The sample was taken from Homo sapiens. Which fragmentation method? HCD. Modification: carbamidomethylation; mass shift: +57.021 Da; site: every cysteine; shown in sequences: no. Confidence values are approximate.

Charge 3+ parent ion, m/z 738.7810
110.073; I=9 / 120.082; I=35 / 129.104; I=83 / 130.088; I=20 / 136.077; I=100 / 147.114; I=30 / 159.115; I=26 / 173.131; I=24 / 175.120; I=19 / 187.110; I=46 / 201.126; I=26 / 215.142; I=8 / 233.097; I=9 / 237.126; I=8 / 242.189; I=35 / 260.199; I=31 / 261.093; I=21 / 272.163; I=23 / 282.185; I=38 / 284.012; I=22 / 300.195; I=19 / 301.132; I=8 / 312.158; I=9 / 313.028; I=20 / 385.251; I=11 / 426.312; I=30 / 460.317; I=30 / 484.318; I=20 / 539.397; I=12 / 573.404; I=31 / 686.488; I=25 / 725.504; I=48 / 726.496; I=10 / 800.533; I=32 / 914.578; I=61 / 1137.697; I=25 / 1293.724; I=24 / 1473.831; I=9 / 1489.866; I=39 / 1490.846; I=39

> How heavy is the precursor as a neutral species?
Evaluating 3 × (m/z − 1.00728) gives 2213.321 Da.

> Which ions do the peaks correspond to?
136.077: Y immonium, 129.104: y1-H2O, 914.578: y8, 725.504: b6, 242.189: y2-H2O, 800.533: y7, 573.404: y5, 260.199: y2, 147.114: y1, 460.317: y4, 201.126: internal TV, 686.488: y6, 173.131: internal TV-CO, 1293.724: y11, 130.088: y1-NH3, 312.158: internal PVD, 215.142: internal LT

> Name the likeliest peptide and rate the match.
#1 TRLLKIPVDTYNNILTVLK, 0.99

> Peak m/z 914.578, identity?
The peak at m/z 914.578 is assigned to y8, which represents the last 8 residues (NNILTVLK), charge 1+.

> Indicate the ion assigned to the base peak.
The peak at m/z 136.077 is assigned to Y immonium, which represents the immonium ion of tyrosine.

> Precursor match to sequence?
m/z calculated: 738.7789. Resulting error: +2.9 ppm.